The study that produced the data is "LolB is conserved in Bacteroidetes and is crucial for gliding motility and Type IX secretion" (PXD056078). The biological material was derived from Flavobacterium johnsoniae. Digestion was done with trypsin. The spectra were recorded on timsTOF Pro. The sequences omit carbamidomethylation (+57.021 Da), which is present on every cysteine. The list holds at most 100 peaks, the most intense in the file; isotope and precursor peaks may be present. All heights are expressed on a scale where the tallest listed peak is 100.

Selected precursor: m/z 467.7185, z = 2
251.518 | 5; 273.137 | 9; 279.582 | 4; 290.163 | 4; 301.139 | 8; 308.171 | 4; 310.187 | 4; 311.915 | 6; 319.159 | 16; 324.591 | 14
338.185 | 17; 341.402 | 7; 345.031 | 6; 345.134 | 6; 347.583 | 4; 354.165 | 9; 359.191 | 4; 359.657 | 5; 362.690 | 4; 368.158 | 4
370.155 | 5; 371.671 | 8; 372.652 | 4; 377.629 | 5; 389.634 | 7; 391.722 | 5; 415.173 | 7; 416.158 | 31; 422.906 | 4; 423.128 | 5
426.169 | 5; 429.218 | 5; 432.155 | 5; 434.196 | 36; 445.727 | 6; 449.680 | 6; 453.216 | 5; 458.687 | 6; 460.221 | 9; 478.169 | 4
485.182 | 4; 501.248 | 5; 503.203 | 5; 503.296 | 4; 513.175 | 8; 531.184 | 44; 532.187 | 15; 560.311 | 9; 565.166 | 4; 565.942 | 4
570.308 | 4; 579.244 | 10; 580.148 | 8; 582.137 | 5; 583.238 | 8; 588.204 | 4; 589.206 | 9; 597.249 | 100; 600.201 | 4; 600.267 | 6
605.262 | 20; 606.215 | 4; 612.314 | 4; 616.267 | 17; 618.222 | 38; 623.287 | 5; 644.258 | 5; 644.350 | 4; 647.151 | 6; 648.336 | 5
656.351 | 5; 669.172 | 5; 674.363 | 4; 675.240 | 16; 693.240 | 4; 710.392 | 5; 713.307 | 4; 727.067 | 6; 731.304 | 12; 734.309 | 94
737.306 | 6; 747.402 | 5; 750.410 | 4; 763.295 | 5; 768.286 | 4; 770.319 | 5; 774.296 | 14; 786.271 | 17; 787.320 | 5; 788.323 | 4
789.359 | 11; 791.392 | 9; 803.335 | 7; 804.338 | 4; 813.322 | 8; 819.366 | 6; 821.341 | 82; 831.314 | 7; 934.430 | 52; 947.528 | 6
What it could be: {"LSHYDDGK": "almost certain, 99%"}
Molecular formula: C40H59N11O15; Mass error: +3.5 ppm; Intensity explained: 50%; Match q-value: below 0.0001; Protein match: Lipoprotein (SAMN05444388_105190, A0A1M5P0G1); Stretches of unproven order: G7-K8
Fragment matches:
- y3, 319.159
- y4, 434.196
- y5, 597.249
- y6, 734.309
- y7, 821.341
- b3, 338.185
- b4, 501.248
- b5, 616.267
- b6, 731.304
- y5-H2O, 579.244
- y7-H2O, 803.335
- b7-H2O, 770.319
- a3, 310.187
- p, 934.430
- int(HYD), 416.158
- int(HYDD), 531.184
- int(HYDD) isotope, 532.187
- y7-H2O isotope, 804.338